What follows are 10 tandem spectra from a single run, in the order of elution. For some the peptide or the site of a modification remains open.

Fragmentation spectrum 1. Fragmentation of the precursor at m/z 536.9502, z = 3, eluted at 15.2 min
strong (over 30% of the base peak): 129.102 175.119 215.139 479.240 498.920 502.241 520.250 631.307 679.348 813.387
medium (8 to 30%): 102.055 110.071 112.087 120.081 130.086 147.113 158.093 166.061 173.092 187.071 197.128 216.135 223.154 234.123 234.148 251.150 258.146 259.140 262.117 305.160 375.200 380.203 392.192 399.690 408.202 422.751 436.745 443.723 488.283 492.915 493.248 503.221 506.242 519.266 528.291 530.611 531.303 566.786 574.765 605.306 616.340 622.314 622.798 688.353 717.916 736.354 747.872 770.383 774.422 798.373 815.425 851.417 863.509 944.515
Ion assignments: {"102.055": "imm E", "110.071": "imm H", "112.087": "imm R-NH3", "129.102": "y1-H2O", "130.086": "y1-NH3", "147.113": "y1", "216.135": "y2-H2O", "223.154": "a2", "251.150": "b2", "380.203": "b6²⁺", "436.745": "b7²⁺", "498.920": "y12³⁺", "530.611": "precursor-H2O³⁺", "566.786": "b9²⁺", "622.798": "b10-NH3²⁺", "631.307": "b10²⁺", "679.348": "y11²⁺", "736.354": "y6", "747.872": "y12²⁺"}
First choice: LHTRHNLMEELSK as its M+1 isotope, very high, 99%
Molecular formula: C68H114N22O21S
Bond coverage: 7 of 12

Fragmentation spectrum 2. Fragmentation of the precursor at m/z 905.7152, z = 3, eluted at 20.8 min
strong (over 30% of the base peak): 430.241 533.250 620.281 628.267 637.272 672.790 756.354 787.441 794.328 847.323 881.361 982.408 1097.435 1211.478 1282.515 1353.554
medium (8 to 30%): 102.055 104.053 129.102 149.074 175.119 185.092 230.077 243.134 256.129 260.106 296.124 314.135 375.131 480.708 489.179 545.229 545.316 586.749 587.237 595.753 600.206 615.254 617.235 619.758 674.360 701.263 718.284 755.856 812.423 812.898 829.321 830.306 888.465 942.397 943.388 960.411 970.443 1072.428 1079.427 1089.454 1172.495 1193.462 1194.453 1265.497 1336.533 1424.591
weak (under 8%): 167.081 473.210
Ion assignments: {"102.055": "imm E", "104.053": "imm M", "167.081": "internal PS-H2O", "175.119": "y1", "185.092": "internal PS", "230.077": "internal DN", "243.134": "internal EL", "256.129": "internal PSA", "260.106": "b2", "375.131": "b3", "430.241": "y4", "489.179": "b4", "533.250": "y5", "600.206": "b5-NH3", "617.235": "b5", "620.281": "y6", "718.284": "b6", "794.328": "y7", "829.321": "b7-H2O", "830.306": "b7-NH3", "847.323": "b7", "881.361": "y8", "942.397": "b8-H2O", "943.388": "b8-NH3", "960.411": "b8", "982.408": "y9", "1072.428": "b9-NH3", "1079.427": "y10-H2O", "1089.454": "b9", "1097.435": "y10", "1172.495": "b10-H2O", "1193.462": "y11-H2O", "1194.453": "y11-NH3", "1211.478": "y11", "1265.497": "y12-NH3", "1282.515": "y12", "1336.533": "y13-NH3", "1353.554": "y13", "1424.591": "y14"}
First choice: MQDNQTELETTAAANDTSC(+71.04)SCPSAR, high, 90%
Molecular formula: C104H171N33O46S3
Bond coverage: 20 of 24

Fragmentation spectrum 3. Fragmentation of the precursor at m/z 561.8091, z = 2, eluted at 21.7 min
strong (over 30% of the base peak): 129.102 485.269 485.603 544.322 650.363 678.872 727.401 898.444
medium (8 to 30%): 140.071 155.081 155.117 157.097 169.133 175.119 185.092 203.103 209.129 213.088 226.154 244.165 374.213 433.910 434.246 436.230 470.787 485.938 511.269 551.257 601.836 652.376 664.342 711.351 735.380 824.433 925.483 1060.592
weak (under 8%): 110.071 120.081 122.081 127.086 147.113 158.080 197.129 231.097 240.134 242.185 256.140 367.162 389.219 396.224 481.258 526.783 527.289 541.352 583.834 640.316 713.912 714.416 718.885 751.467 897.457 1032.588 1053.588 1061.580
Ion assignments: {"120.081": "imm F", "175.119": "y1", "209.129": "b2-NH3", "226.154": "b2", "389.219": "b3", "436.230": "y4", "897.457": "y8"}
First choice: (+26.02)-AKYAINGFGR, very low, 25%

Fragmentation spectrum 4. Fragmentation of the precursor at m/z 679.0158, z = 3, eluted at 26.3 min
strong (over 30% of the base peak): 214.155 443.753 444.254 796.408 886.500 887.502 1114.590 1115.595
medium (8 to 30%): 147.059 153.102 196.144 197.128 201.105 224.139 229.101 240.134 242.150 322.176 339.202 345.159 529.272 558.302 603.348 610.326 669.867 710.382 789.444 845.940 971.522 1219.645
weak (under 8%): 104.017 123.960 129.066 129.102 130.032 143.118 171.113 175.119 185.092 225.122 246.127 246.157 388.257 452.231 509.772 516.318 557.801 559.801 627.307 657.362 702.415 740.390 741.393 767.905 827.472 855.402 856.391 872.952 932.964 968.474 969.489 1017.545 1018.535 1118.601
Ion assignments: {"143.118": "a2", "153.102": "b2-H2O", "171.113": "b2", "175.119": "y1", "246.157": "y2", "345.159": "b3", "529.272": "y5", "559.801": "y11²⁺", "610.326": "y12²⁺", "657.362": "y6", "710.382": "y14²⁺", "796.408": "y16²⁺", "827.472": "y8", "845.940": "y17²⁺", "932.964": "y18²⁺", "968.474": "y19²⁺", "971.522": "y10", "1118.601": "y11", "1219.645": "y12"}
First choice: VAC(+71.04)VGDSITFGSGLKPGEAR, high, 85%
Molecular formula: C87H143N25O29S
Bond coverage: 13 of 19

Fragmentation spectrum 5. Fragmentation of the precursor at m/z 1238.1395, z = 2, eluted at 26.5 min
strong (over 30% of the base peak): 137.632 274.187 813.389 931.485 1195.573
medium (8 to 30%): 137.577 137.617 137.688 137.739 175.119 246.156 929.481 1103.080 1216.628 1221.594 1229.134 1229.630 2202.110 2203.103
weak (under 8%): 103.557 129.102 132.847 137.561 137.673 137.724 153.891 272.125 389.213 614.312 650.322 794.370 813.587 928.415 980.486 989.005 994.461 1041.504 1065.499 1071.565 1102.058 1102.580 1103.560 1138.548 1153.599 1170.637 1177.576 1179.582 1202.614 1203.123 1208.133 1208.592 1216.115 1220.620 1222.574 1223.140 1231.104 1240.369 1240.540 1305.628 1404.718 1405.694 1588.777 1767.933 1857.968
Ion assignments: {"175.119": "y1", "272.125": "b3", "274.187": "y2", "389.213": "y3", "614.312": "b6", "931.485": "y17²⁺", "980.486": "y18-NH3²⁺", "989.005": "y18²⁺", "1071.565": "b10", "1102.580": "y20²⁺", "1103.080": "y20²⁺ 13C", "1153.599": "b11-NH3", "1170.637": "b11", "1202.614": "y22²⁺", "1203.123": "y22²⁺ 13C", "1208.592": "y11", "1229.134": "precursor-H2O²⁺", "1229.630": "precursor-NH3²⁺", "1305.628": "y12", "1404.718": "y13", "2202.110": "b21", "2203.103": "b21 13C"}
First choice: AAEVKDTSLRVPSGC(+71.04)TGIVMDVR, very low, 35%

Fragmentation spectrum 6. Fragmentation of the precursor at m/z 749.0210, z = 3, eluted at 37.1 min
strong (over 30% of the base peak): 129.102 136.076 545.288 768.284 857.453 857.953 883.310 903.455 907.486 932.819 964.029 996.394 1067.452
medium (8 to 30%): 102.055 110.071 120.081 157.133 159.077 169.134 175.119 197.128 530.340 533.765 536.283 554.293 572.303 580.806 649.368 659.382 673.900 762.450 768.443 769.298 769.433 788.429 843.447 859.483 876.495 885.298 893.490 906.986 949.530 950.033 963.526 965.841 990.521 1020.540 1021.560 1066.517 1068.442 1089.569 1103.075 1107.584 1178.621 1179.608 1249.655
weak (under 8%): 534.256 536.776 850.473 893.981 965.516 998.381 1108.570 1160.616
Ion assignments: {"110.071": "imm H", "129.102": "y1-H2O", "536.283": "b5", "545.288": "b11-H2O²⁺", "554.293": "b11²⁺", "580.806": "b12-H2O²⁺", "649.368": "b6", "762.450": "b7", "768.284": "y8", "876.495": "b8", "883.310": "y9", "963.526": "b9", "996.394": "y10", "1020.540": "b10", "1089.569": "b11-H2O", "1107.584": "b11", "1160.616": "b12-H2O", "1178.621": "b12", "1249.655": "b13"}
First choice: DGIIHLINSGSAALDGCM(+15.99)ACT(-18.01)GK, moderate, 80%

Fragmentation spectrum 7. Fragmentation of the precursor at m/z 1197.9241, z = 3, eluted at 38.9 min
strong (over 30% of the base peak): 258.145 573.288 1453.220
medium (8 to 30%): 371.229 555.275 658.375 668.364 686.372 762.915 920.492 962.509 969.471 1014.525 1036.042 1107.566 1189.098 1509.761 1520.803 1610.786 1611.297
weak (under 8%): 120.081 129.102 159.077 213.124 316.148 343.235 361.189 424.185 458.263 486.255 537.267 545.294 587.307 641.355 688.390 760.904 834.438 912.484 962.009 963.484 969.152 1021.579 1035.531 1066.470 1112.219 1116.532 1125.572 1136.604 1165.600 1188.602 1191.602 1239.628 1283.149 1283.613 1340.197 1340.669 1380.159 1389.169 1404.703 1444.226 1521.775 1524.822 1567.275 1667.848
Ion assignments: {"120.081": "imm F", "129.102": "y1-H2O", "159.077": "b2", "258.145": "b3", "343.235": "a4", "371.229": "b4", "458.263": "b5", "545.294": "a6", "555.275": "b6-H2O", "573.288": "b6", "658.375": "a7", "668.364": "b7-H2O", "686.372": "b7", "762.915": "y13²⁺", "912.484": "b9", "920.492": "y16²⁺", "1014.525": "y18²⁺", "1021.579": "y9", "1107.566": "y19²⁺", "1136.604": "y10", "1189.098": "y20²⁺", "1191.602": "precursor-H2O³⁺", "1239.628": "y21²⁺", "1283.149": "y22²⁺", "1404.703": "y24²⁺", "1444.226": "y25-H2O²⁺", "1453.220": "y25²⁺", "1509.761": "y26²⁺", "1524.822": "y13", "1567.275": "y27²⁺", "1610.786": "y28²⁺", "1611.297": "y28²⁺ 13C"}
First choice: TGVLSDIPENSTYWGMPAFPYKDATRQYAALK as its M+1 isotope, very high, 99%
Molecular formula: C164H244N40O49S
Bond coverage: 17 of 31

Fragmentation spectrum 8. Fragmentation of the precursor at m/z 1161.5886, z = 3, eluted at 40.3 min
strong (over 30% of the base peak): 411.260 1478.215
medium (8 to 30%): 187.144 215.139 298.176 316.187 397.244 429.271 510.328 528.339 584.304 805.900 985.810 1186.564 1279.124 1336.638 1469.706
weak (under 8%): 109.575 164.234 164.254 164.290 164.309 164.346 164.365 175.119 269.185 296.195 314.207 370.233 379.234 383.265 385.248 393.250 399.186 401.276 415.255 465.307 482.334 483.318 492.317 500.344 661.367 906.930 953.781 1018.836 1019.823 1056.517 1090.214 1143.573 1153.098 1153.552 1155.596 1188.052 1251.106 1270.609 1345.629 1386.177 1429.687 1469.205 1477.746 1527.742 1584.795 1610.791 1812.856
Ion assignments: {"175.119": "y1", "187.144": "a2", "215.139": "b2", "296.195": "internal TLV-H2O", "298.176": "b3-H2O", "314.207": "internal TLV", "316.187": "b3", "397.244": "internal LVPS", "399.186": "internal PSVD", "401.276": "a4", "411.260": "b4-H2O", "429.271": "b4", "500.344": "a5", "510.328": "b5-H2O", "528.339": "b5", "584.304": "internal PSVDGK", "661.367": "y5", "805.900": "y12²⁺", "906.930": "y14²⁺", "1056.517": "y17²⁺", "1090.214": "y28³⁺", "1155.596": "precursor-H2O³⁺", "1186.564": "y19²⁺", "1270.609": "y21-NH3²⁺", "1279.124": "y21²⁺", "1336.638": "y22²⁺", "1386.177": "y23²⁺", "1429.687": "y24²⁺", "1469.205": "y25-H2O²⁺", "1469.706": "y25-NH3²⁺", "1478.215": "y25²⁺", "1527.742": "y26²⁺", "1610.791": "y12", "1812.856": "y14"}
First choice: TLTLVPSVDGKPYALDSDGNC(+71.04)WRVYPFIER, very low, 35%

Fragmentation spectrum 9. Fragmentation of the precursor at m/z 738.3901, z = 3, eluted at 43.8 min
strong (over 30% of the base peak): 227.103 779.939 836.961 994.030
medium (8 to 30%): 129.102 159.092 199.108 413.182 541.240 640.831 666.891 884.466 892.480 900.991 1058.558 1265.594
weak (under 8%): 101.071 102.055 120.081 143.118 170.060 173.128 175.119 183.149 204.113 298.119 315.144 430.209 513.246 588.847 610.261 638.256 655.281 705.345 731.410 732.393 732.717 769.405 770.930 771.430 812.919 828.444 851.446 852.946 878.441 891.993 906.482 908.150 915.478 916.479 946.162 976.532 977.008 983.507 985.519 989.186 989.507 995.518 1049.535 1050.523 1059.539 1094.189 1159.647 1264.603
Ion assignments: {"101.071": "imm Q", "102.055": "imm E", "120.081": "imm F", "159.092": "imm W", "175.119": "y1", "199.108": "a2", "227.103": "b2", "315.144": "internal WQ", "413.182": "b3", "513.246": "a4", "541.240": "b4", "588.847": "y11²⁺", "638.256": "b5-NH3", "655.281": "b5", "666.891": "y13²⁺", "731.410": "y14²⁺", "732.717": "precursor-NH3³⁺", "770.930": "y15-H2O²⁺", "771.430": "y15-NH3²⁺", "779.939": "y15²⁺", "828.444": "y16-NH3²⁺", "836.961": "y16²⁺", "891.993": "y17-H2O²⁺", "892.480": "y17-NH3²⁺", "900.991": "y17²⁺", "985.519": "y18-NH3²⁺", "994.030": "y18²⁺", "1058.558": "y19²⁺"}
First choice: PEWQNPEGVSLSAILFGGRR, high, 90%
Molecular formula: C99H153N29O29
Bond coverage: 9 of 19

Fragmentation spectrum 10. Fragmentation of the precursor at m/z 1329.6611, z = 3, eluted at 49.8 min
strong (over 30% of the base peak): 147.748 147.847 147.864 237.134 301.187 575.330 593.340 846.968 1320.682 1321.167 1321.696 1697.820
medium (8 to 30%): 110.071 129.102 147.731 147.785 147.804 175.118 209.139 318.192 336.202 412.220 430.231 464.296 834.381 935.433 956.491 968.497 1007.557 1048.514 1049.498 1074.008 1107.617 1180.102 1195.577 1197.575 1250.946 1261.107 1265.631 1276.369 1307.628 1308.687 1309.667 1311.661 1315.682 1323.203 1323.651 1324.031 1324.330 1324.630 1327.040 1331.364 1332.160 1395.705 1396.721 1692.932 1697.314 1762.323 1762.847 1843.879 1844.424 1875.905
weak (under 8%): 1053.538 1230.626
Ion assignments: {"110.071": "imm H", "129.102": "y1-H2O", "209.139": "a2", "237.134": "b2", "301.187": "y3", "318.192": "b3-H2O", "336.202": "b3", "412.220": "y4-H2O", "430.231": "y4", "464.296": "b4", "575.330": "b5-H2O", "593.340": "b5", "834.381": "y8", "935.433": "y9", "1007.557": "b9", "1048.514": "y10", "1074.008": "b20²⁺", "1195.577": "y11", "1261.107": "b23²⁺", "1323.651": "precursor-NH3³⁺", "1332.160": "b25²⁺", "1697.314": "y32²⁺", "1697.820": "y32²⁺ 13C"}
First choice: HVVKEPFAVVN(+0.98)ADDFYGADAFVQAAKFLTSTTDEPGK as its M+1 isotope, moderate, 75% or HVVKEPFAVVNADDFYGADAFVQ(+0.98)AAKFLTSTTDEPGK as its M+1 isotope, very low, 15%

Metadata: Species of origin: Akkermansia muciniphila ATCC BAA-835. Recorded for this sample: strain: MucT (ATCC BAA-835); material: cells; medium: basal medium; treatment: vehicle control; time: 21 h. Protein cleavage by trypsin. Fragmentation was carried out by HCD, with Orbitrap Exploris 480 as the instrument.